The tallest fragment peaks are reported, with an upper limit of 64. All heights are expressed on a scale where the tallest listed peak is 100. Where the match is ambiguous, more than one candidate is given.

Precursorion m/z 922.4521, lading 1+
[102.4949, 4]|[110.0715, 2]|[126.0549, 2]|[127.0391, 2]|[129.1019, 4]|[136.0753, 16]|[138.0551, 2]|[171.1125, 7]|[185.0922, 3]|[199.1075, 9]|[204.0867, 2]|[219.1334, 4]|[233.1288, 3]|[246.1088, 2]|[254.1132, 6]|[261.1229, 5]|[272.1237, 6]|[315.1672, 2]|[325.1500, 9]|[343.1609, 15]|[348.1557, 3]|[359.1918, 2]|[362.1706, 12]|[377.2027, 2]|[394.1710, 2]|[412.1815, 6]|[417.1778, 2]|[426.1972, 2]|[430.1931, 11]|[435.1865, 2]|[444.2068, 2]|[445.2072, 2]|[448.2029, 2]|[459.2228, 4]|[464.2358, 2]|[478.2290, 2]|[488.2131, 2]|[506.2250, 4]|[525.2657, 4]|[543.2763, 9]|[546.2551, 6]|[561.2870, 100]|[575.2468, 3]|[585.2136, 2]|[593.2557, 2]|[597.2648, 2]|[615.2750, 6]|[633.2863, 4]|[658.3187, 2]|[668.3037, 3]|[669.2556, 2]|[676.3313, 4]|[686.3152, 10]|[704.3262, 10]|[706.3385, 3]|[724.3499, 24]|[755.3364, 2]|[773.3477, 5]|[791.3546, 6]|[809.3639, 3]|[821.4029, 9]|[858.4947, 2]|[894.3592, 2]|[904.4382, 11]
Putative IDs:
  TPYPSSASL (0.99)
Mods: none
Intensity explained: 80%
Bond coverage: 8 of 8
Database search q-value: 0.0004
Protein match: Protein diaphanous homolog 3 (DIAPH3, Q9NSV4)
Measured neutral mass: 921.445 Da
Stretches of unproven order: none
Fragment ions: 561.29 = y6, 724.35 = y7, 136.08 = imm(Y), 343.16 = internal PSSA, 362.17 = b3, 430.19 = internal PSSAS, 904.44 = parent-H2O, 704.33 = b7, 686.32 = b7-H2O, 543.28 = y6-H2O, 199.11 = b2, 821.40 = y8, 171.11 = a2, 254.11 = internal PSS-H2O, 791.35 = b8, 272.12 = internal PSS, 546.26 = b5, 615.28 = b6-H2O, 773.35 = b8-H2O, 261.12 = internal PY, 676.33 = a7, 219.13 = y2, 633.29 = b6, 459.22 = b4, 185.09 = internal PS, 233.13 = internal PY-CO, 706.34 = y7-H2O, 348.16 = internal YPS, 464.24 = y5, 359.19 = y4-H2O, 246.11 = internal SSA, 445.21 = internal PYPS, 377.20 = y4, 435.19 = internal YPSS

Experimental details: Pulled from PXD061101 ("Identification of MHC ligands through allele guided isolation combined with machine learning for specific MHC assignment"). Biological source: Homo sapiens. W6/32 immunoprecipitation of MHC class I from CHAPS lysates, TFA elution, split onto C18 Sep-Pak with 5/20/35/50% ACN or sequential elution, C18 desalting; nanoLC (EASY-nLC 1200, C18-AQ, 44 min) on Orbitrap Exploris 480 / Q Exactive, DDA. The sample: strain: LP-1; material: cell line MHC class I immunopeptides; extract: sequential acetonitrile elution (mix). No protease digestion was performed before the peptides were measured. Tandem mass spectra were obtained by HCD.